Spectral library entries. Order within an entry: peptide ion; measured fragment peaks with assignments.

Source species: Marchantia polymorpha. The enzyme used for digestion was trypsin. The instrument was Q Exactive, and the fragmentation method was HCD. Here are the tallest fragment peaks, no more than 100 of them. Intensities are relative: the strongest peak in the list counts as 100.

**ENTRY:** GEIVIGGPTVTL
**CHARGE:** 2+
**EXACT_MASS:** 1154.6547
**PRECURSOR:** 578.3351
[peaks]
101.071 | 13.8
102.056 | 11.0 [imm. E]
110.072 | 8.4
120.081 | 39.8
129.102 | 20.8
132.102 | 37.1 [y1+]
133.086 | 8.9
136.076 | 16.4
141.066 | 8.6
143.118 | 8.3
143.341 | 6.9
144.595 | 5.6
147.113 | 9.3
157.134 | 8.6
159.078 | 8.9 [a2+]
159.092 | 28.9
167.056 | 6.5
171.113 | 10.7
173.130 | 12.2
185.165 | 18.1
187.071 | 43.1 [b2+]
199.181 | 7.3
200.139 | 10.4
201.087 | 9.1
201.124 | 16.7
210.026 | 12.7
213.160 | 7.1
214.099 | 9.2
215.139 | 10.8 [y2-H2O+]
228.136 | 12.9 [int. IGG]
229.155 | 14.6
233.150 | 58.3 [y2+]
235.060 | 6.8
243.137 | 9.0
250.579 | 6.1
263.141 | 8.0
272.161 | 19.0 [a3+]
279.169 | 11.6
280.167 | 6.8
284.103 | 34.7
291.913 | 7.2
295.141 | 18.4
300.156 | 100.0 [b3+]
301.130 | 58.1
333.156 | 16.4
355.073 | 7.2
356.200 | 6.7
371.230 | 17.7 [a4+]
380.157 | 7.6
380.234 | 7.8
384.226 | 8.2
394.208 | 44.7
399.225 | 54.6 [b4+]
412.220 | 20.1
413.234 | 7.4
414.211 | 12.7
457.712 | 8.5
495.257 | 13.3
507.290 | 11.3
512.307 | 13.7 [b5+]
513.261 | 8.7
516.748 | 7.9
523.277 | 16.3
525.303 | 10.0
558.794 | 9.5
559.302 | 11.3
594.314 | 12.3
626.347 | 8.1 [b7+]
643.847 | 7.7
644.367 | 7.9 [y7+]
683.359 | 7.6
757.437 | 7.1 [y8+]
944.029 | 7.8
1056.856 | 8.0
END
Confidence: 99%

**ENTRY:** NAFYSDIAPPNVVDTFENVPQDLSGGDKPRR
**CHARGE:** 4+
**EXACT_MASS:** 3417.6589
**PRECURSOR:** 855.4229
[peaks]
101.071 | 2.7 [imm. Q]
102.055 | 2.4 [imm. E]
113.071 | 3.4
115.051 | 2.5 [int. GG]
120.081 | 59.4 [imm. F]
129.103 | 3.4
136.076 | 18.5 [imm. Y]
141.066 | 5.1
141.102 | 7.0 [int. AP-CO]
157.134 | 2.7
158.093 | 28.6 [a2+]
169.097 | 7.7 [int. AP]
173.093 | 2.6
175.119 | 10.1 [y1+]
186.088 | 25.2 [b2+]
186.124 | 2.8 [y4+++]
187.108 | 3.3
200.140 | 4.7
201.125 | 5.5 [int. LS]
212.104 | 8.7 [int. PN]
228.136 | 2.4
229.119 | 3.6 [int. DI]
274.119 | 4.4
278.688 | 33.7 [y4++]
283.146 | 6.3
299.174 | 2.4
305.162 | 5.7 [a3+]
309.156 | 17.7 [int. PPN]
311.173 | 4.0 [int. PNV]
315.147 | 2.8 [b3-H2O+]
316.151 | 7.8 [int. SDI]
333.156 | 48.7 [b3+]
348.118 | 2.9 [int. YSD-H2O]
366.132 | 5.8 [int. YSD]
380.232 | 9.6
381.230 | 2.8
387.188 | 4.3 [int. SDIA]
408.226 | 14.1 [int. PPNV]
442.570 | 4.0 [y12+++]
451.215 | 2.6
493.279 | 9.8 [y9++]
495.192 | 2.6
496.219 | 8.3 [b4+]
507.291 | 6.5 [int. PPNVV]
513.199 | 3.7 [int. FYSD]
550.250 | 3.9
556.370 | 21.7 [y4+]
584.243 | 3.5
622.322 | 12.9 [int. PPNVVD]
654.842 | 3.4 [y12-NH3++]
663.351 | 30.9 [y12++]
680.259 | 2.5 [b6-H2O+]
697.318 | 2.7
698.276 | 7.7 [b6+]
705.356 | 4.3
712.881 | 4.2 [y13++]
741.418 | 6.0
752.286 | 3.1
766.333 | 2.8
769.910 | 15.4 [y14++]
783.366 | 2.5 [a7+]
793.346 | 3.1 [b7-H2O+]
811.359 | 4.9 [b7+]
814.079 | 5.6 [y22+++]
825.408 | 3.2 [y15-H2O++]
834.428 | 18.3 [y15++]
835.420 | 5.2
837.371 | 2.7
840.432 | 9.9
846.432 | 100.0 [y23+++]
850.446 | 2.5
864.391 | 4.4 [b8-H2O+]
864.764 | 4.6
865.379 | 7.7 [b8-NH3+]
866.370 | 4.4
870.792 | 2.9
882.404 | 13.6 [b8+]
907.964 | 14.3 [y16++]
957.458 | 3.3
958.484 | 18.9 [y17++]
985.546 | 5.8 [y9+]
999.465 | 2.8
1007.488 | 4.6 [y18-NH3++]
1016.003 | 40.2 [y18++]
1057.024 | 4.5 [y19-NH3++]
1065.311 | 2.7
1065.533 | 24.9 [y19++]
1115.052 | 6.4 [y20++]
1115.567 | 7.8
1172.081 | 5.0 [y21++]
1191.551 | 2.4
1212.093 | 2.7 [y22-NH3++]
1212.586 | 4.7 [y22-NH3++ isotope]
1220.625 | 19.4 [y22++]
1260.143 | 2.6 [y23-H2O++]
1260.618 | 4.4 [y23-NH3++]
1269.157 | 24.8 [y23++]
1269.643 | 26.7
1304.645 | 4.3 [y24++]
1982.886 | 2.5
END
Confidence: 99%

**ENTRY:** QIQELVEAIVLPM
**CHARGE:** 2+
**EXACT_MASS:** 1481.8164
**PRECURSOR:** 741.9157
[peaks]
101.072 | 2.5 [a1+]
102.056 | 1.6 [imm. E]
120.081 | 3.4
129.103 | 1.1
143.118 | 1.9
145.061 | 1.6
147.114 | 1.7
150.059 | 1.6 [y1+]
171.113 | 1.4
183.149 | 1.2 [int. LP-CO]
185.129 | 1.1 [int. AI]
187.072 | 1.5
197.129 | 1.3
201.124 | 1.6 [int. VE-CO]
211.145 | 1.8 [int. LP]
213.161 | 1.3 [int. LV]
214.156 | 1.3 [a2+]
228.134 | 1.2
229.119 | 1.3 [int. VE]
242.150 | 2.6 [b2+]
247.112 | 100.0 [y2+]
249.108 | 1.1
258.109 | 1.7 [int. QE]
260.198 | 1.9
273.120 | 1.8
274.102 | 1.4
300.156 | 2.6 [int. VEA]
341.219 | 1.0
344.156 | 1.0
353.182 | 2.3 [b3-NH3+]
360.196 | 6.6 [y3+]
370.209 | 1.3 [b3+]
371.192 | 3.4 [int. IQE]
412.200 | 1.0
413.241 | 1.9 [int. LVEA]
420.728 | 2.4
444.247 | 2.0
445.281 | 3.1
447.234 | 1.0
453.236 | 1.2
456.246 | 4.9
470.264 | 1.7 [int. QELV]
482.226 | 3.3 [b4-NH3+]
484.278 | 1.2 [int. IQEL]
499.251 | 2.1 [b4+]
512.789 | 2.1
532.312 | 4.5
583.351 | 1.4
595.312 | 3.0 [b5-NH3+]
603.349 | 5.3
612.338 | 4.1 [b5+]
655.365 | 1.0
693.401 | 1.3 [b6-H2O+]
694.381 | 2.5 [b6-NH3+]
711.406 | 4.1 [b6+]
716.431 | 2.7
773.455 | 10.5
783.426 | 2.9
812.423 | 1.2
822.434 | 1.0 [b7-H2O+]
823.428 | 1.8 [b7-NH3+]
824.476 | 1.0
840.451 | 3.8 [b7+]
849.328 | 1.7
850.318 | 1.0
867.331 | 2.0
872.523 | 3.6
893.472 | 2.4 [b8-H2O+]
894.465 | 3.3 [b8-NH3+]
896.505 | 1.4
911.486 | 14.5 [b8+]
943.555 | 1.9
980.419 | 1.4
1006.563 | 1.5 [b9-H2O+]
1024.572 | 5.6 [b9+]
1123.638 | 1.8 [b10+]
1166.484 | 3.2
END
Confidence: 99%

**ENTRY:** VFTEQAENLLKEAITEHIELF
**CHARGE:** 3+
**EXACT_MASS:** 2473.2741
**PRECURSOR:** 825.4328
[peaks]
101.071 | 4.9 [imm. Q]
102.055 | 2.7 [imm. E]
103.055 | 2.8
110.072 | 27.3 [imm. H]
120.081 | 100.0 [imm. F]
129.103 | 15.6
166.086 | 32.2 [y1+]
171.149 | 5.5
199.144 | 2.8
203.103 | 6.6 [int. TE-CO]
213.087 | 3.6 [int. TE-H2O]
215.139 | 3.4 [int. IT]
219.149 | 87.2 [a2+]
221.129 | 3.6 [int. FT-CO]
231.096 | 8.1 [int. TE]
242.186 | 2.1 [int. LK]
243.134 | 6.3 [int. IE]
247.144 | 42.1 [b2+]
249.124 | 5.5 [int. FT]
251.150 | 3.7 [int. HI]
258.109 | 2.2 [int. EQ]
267.110 | 2.2 [int. EH]
279.170 | 14.1 [y2+]
315.132 | 2.0 [int. AEN]
330.182 | 4.2 [b3-H2O+]
348.192 | 8.8 [b3+]
359.156 | 5.8 [int. TEQ]
362.183 | 2.9 [int. EHI-H2O]
368.157 | 4.5 [int. TEH]
380.193 | 4.5 [int. EHI]
430.190 | 2.0
459.225 | 3.5 [b4-H2O+]
481.241 | 4.3 [int. ITEH]
493.280 | 2.5 [int. HIEL]
526.278 | 2.0
539.246 | 2.7
605.297 | 2.0 [b5+]
610.284 | 5.4
645.998 | 3.1
658.358 | 6.5 [y5+]
665.359 | 3.1 [y11++]
675.355 | 2.1
694.019 | 3.4
701.865 | 2.1 [b12++]
723.367 | 6.9
726.710 | 4.8
727.042 | 7.5
731.381 | 2.1
739.887 | 2.1
760.904 | 2.1
786.374 | 3.1
787.402 | 5.1 [y6+]
794.409 | 3.3
795.929 | 2.2
796.424 | 6.4
803.906 | 2.3
836.453 | 3.4
840.436 | 2.8
840.938 | 3.2
851.940 | 2.7
852.957 | 3.2
854.432 | 8.8
860.453 | 5.0
860.952 | 6.0
888.447 | 6.3 [y7+]
899.980 | 2.3 [y15++]
900.479 | 3.1 [y15++ isotope]
908.481 | 2.2
910.974 | 4.7
916.987 | 2.7
923.450 | 3.0
924.972 | 4.4
935.503 | 3.9 [y16++]
966.990 | 2.7
975.497 | 14.8
981.516 | 2.8
991.019 | 3.0 [y17-NH3++]
999.537 | 3.7 [y17++]
1001.533 | 4.0 [y8+]
1018.546 | 2.2
1032.039 | 6.2
1032.533 | 9.1
1033.521 | 2.9
1036.533 | 2.2
1049.036 | 2.2
1049.531 | 3.6
1064.060 | 3.0 [y18++]
1064.553 | 4.7 [y18++ isotope]
1072.569 | 2.1 [y9+]
1098.563 | 6.2 [b19++]
1099.066 | 9.3 [b19++ isotope]
1105.568 | 2.2 [y19-H2O++]
1106.072 | 4.6 [y19-NH3++]
1114.579 | 11.9 [y19++]
1138.576 | 2.1
1155.607 | 2.1
1165.637 | 2.0
1188.110 | 2.1 [y20++]
1201.619 | 2.8 [y10+]
1329.709 | 2.8 [y11+]
END
Confidence: 99%

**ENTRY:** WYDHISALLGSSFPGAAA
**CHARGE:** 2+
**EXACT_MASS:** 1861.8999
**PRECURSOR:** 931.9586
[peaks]
110.072 | 3.1 [imm. H]
115.087 | 1.7
120.081 | 17.3 [imm. F]
127.087 | 2.0 [int. PG-CO]
129.103 | 2.0
136.076 | 3.6 [imm. Y]
143.082 | 3.4 [y2-H2O+]
155.082 | 19.8 [int. PG]
159.092 | 4.4 [imm. W]
161.092 | 3.9 [y2+]
169.133 | 4.6
171.113 | 1.6 [int. LG]
172.108 | 3.5
173.092 | 3.3
185.166 | 1.3
187.108 | 3.1
196.072 | 1.5
197.129 | 6.3
198.124 | 5.4
200.104 | 2.6 [int. GAA]
207.114 | 1.1
214.083 | 1.2
217.134 | 1.2
226.119 | 38.8 [int. PGA]
227.176 | 1.6 [int. LL]
228.135 | 1.6
232.129 | 3.7 [y3+]
240.134 | 1.2
242.151 | 1.6
244.130 | 1.3
269.161 | 12.8
289.151 | 2.2 [y4+]
297.156 | 32.8 [int. PGAA]
302.152 | 1.7 [int. FPG]
309.157 | 1.8
315.167 | 2.3
316.187 | 4.5
340.196 | 1.2
345.192 | 1.2
366.178 | 1.4 [int. DHI]
368.193 | 3.1
371.171 | 1.3
373.187 | 1.5 [int. FPGA]
386.204 | 100.0 [y5+]
444.219 | 1.2
493.741 | 1.2
513.248 | 1.2
529.237 | 1.3 [int. YDHI]
533.274 | 7.5 [y6+]
536.283 | 1.6
550.278 | 2.1 [b9++]
550.784 | 2.4 [b9++ isotope]
557.229 | 1.1
574.243 | 2.3 [a4+]
578.793 | 2.2 [b10++]
586.261 | 1.5
602.233 | 4.2 [b4+]
604.272 | 1.4
606.299 | 1.5
613.305 | 1.6 [b11-H2O++]
641.819 | 1.3
647.815 | 4.6
656.816 | 1.7 [b12-H2O++]
657.312 | 2.2 [b12-H2O++ isotope]
675.309 | 1.2
687.325 | 4.1 [a5+]
715.321 | 9.9 [b5+]
721.851 | 1.5
730.857 | 1.3
764.354 | 1.2 [y9+]
784.341 | 1.6 [b6-H2O+]
786.366 | 1.2
800.385 | 1.5
802.357 | 3.0 [b6+]
845.390 | 1.3 [a7+]
855.383 | 3.7 [b7-H2O+]
873.390 | 10.2 [b7+]
877.437 | 1.2 [y10+]
913.461 | 1.1
925.142 | 1.6
958.480 | 2.6 [a8+]
968.460 | 2.0 [b8-H2O+]
970.487 | 1.3
986.475 | 14.9 [b8+]
1081.551 | 1.2 [b9-H2O+]
1099.560 | 12.0 [b9+]
1156.574 | 4.2 [b10+]
1157.559 | 2.4
1225.569 | 2.0
1226.595 | 1.5
1243.619 | 3.3 [b11+]
1244.600 | 2.4
1294.633 | 2.5
1295.608 | 1.5
1312.640 | 6.2 [b12-H2O+]
1330.628 | 2.8 [b12+]
1431.670 | 1.7
1449.692 | 1.8
1459.700 | 7.4 [b13-H2O+]
1477.705 | 5.5 [b13+]
END
Confidence: 99%